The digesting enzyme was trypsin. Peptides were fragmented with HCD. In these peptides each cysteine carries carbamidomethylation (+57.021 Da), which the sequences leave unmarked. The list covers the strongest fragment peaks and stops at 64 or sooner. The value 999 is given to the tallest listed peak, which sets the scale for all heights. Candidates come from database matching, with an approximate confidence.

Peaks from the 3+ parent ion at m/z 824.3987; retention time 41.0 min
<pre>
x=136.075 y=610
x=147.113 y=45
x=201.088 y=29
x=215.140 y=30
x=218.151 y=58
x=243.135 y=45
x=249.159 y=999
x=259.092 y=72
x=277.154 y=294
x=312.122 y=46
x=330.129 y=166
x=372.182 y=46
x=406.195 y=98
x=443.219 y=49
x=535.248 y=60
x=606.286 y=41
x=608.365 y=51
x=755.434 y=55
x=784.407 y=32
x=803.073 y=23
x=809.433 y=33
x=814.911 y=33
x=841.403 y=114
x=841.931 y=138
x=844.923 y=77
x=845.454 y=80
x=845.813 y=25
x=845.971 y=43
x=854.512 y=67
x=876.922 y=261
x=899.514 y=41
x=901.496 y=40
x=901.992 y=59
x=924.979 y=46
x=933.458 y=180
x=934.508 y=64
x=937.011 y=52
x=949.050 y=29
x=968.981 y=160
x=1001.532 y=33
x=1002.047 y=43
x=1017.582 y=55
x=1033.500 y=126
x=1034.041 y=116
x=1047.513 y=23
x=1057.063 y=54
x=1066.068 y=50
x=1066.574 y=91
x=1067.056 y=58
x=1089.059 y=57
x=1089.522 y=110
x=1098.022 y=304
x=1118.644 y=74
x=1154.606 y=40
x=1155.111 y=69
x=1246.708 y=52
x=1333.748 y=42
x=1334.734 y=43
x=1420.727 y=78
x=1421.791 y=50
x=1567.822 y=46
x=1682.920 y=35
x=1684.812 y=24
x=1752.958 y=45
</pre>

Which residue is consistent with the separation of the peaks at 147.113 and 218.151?
The gap comes to 71.038. The residue that fits is alanine (A), residue mass 71.037.

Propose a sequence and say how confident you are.
YIEEALANM(+15.99)SSQTYVFRYAAK, probability 99%

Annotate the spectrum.
Imm-Y: 136.075
y1: 147.113
internal EA: 201.088
internal IE-CO: 215.140
y2: 218.151
internal IE: 243.135
a2: 249.159
internal EE: 259.092
b2: 277.154
internal EEA-H2O: 312.122
internal EEA: 330.129
b3: 406.195
b4: 535.248
b5: 606.286
y6: 755.434
precursor-CH4SO+++: 803.073
y14++: 841.403
y15-CH4SO++: 844.923
y15++: 876.922
y16++: 933.458
y17++: 968.981
y18++: 1033.500
y19-NH3++: 1089.522
y19++: 1098.022
y12: 1420.727

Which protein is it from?
Antiviral innate immune response effector IFIT1 (IFIT1, P09914), residues 239 to 259.

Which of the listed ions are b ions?
b2, b3, b4 and b5.